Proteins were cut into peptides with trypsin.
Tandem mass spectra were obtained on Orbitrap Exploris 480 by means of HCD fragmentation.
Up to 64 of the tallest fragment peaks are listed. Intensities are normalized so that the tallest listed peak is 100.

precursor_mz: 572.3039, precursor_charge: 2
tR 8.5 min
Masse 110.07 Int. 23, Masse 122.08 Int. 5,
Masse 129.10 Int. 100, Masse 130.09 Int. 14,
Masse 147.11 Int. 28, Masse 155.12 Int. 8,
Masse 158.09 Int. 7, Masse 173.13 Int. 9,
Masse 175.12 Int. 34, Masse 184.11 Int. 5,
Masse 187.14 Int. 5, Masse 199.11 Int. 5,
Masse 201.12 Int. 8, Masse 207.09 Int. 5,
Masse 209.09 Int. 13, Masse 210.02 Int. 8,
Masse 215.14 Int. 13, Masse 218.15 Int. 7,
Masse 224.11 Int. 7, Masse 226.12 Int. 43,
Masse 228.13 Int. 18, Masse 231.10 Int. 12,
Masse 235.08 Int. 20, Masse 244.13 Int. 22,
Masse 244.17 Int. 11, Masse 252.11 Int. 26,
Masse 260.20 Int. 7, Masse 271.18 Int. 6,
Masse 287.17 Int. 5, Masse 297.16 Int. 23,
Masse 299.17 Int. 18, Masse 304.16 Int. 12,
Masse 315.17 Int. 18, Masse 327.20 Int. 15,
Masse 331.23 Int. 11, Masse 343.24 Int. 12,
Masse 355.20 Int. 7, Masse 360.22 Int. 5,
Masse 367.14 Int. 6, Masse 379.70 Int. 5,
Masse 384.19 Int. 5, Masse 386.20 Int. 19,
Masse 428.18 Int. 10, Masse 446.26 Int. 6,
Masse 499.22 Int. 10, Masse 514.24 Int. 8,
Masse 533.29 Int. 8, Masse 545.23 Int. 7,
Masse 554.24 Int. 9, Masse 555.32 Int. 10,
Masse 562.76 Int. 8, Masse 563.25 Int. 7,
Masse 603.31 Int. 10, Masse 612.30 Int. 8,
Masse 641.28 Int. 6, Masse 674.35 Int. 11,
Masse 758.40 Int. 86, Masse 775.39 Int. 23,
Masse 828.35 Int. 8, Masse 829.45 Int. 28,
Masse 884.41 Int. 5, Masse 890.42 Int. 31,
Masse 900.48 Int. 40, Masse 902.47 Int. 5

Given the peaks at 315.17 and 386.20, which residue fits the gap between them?
Taking the difference yields 71.03, in agreement with alanine (A), residue mass 71.04.

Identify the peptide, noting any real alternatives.
1. DKAAPQSDALK, almost certain, 99%

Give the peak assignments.
* 147.11 = y1
* 260.20 = y2
* 331.23 = y3
* 446.26 = y4
* 533.29 = y5
* 758.40 = y7
* 379.70 = y7++
* 900.48 = y9
* 244.13 = b2
* 315.17 = b3
* 386.20 = b4
* 884.41 = b9
* 129.10 = y1-H2O
* 130.09 = y1-NH3
* 226.12 = b2-H2O
* 297.16 = b3-H2O
* 287.17 = a3
* 271.18 = int(KAA)
* 384.19 = int(APQS)
* 428.18 = int(PQSD)
* 499.22 = int(PQSDA)
* 612.30 = int(PQSDAL)

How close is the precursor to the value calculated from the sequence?
Calc. m/z 572.3039, error +0.1 ppm.

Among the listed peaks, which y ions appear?
y1, y2, y3, y4, y5, y7 and y9.